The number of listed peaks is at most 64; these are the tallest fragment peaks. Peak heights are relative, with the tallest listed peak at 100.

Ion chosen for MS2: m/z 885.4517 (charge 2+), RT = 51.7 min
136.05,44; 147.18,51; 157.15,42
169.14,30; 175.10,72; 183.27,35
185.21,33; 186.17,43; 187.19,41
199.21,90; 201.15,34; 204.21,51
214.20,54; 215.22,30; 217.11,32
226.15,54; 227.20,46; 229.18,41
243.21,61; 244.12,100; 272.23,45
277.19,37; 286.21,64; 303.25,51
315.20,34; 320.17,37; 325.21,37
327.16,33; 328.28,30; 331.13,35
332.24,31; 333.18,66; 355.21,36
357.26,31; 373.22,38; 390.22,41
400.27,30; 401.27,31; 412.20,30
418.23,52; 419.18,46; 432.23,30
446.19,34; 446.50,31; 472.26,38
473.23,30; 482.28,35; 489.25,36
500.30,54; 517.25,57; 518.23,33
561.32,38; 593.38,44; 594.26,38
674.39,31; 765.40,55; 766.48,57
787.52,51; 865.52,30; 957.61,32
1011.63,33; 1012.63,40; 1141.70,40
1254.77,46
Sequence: SSENVLEFVTAFIEGK 99%
Modifications: none
Monoisotopic mass: 1768.8883 Da
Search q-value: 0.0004
Residues the ladder does not order: E3-N4, L6-E7, F8-V9, T10-A11
Assigned peaks:
136.05,44 unassigned; 147.18,51 y1+; 157.15,42 unassigned
169.14,30 unassigned; 175.10,72 b2+; 183.27,35 unassigned
185.21,33 unassigned; 186.17,43 y2-H2O+; 187.19,41 unassigned
199.21,90 unassigned; 201.15,34 unassigned; 204.21,51 y2+
214.20,54 unassigned; 215.22,30 unassigned; 217.11,32 unassigned
226.15,54 unassigned; 227.20,46 unassigned; 229.18,41 unassigned
243.21,61 unassigned; 244.12,100 unassigned; 272.23,45 unassigned
277.19,37 unassigned; 286.21,64 unassigned; 303.25,51 unassigned
315.20,34 unassigned; 320.17,37 unassigned; 325.21,37 unassigned
327.16,33 unassigned; 328.28,30 unassigned; 331.13,35 unassigned
332.24,31 unassigned; 333.18,66 y3+; 355.21,36 unassigned
357.26,31 unassigned; 373.22,38 unassigned; 390.22,41 unassigned
400.27,30 unassigned; 401.27,31 unassigned; 412.20,30 unassigned
418.23,52 b4+; 419.18,46 unassigned; 432.23,30 unassigned
446.19,34 y4+; 446.50,31 unassigned; 472.26,38 unassigned
473.23,30 unassigned; 482.28,35 unassigned; 489.25,36 unassigned
500.30,54 unassigned; 517.25,57 b5+; 518.23,33 unassigned
561.32,38 unassigned; 593.38,44 y5+; 594.26,38 unassigned
674.39,31 unassigned; 765.40,55 y7+; 766.48,57 unassigned
787.52,51 unassigned; 865.52,30 unassigned; 957.61,32 unassigned
1011.63,33 y9+; 1012.63,40 unassigned; 1141.70,40 unassigned
1254.77,46 unassigned

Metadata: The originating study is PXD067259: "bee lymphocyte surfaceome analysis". Species sampled: Apis mellifera. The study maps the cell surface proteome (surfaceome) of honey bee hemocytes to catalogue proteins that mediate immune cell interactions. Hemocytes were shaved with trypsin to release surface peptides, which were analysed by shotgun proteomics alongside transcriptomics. Conditions of this sample: material: hemocytes; extract: cell-surface tryptic shaving peptides. The protease used was trypsin. Peptides were fragmented with HCD and the spectra were recorded on Orbitrap Exploris 240. MS2 resolution: low (0.5 m/z tolerance).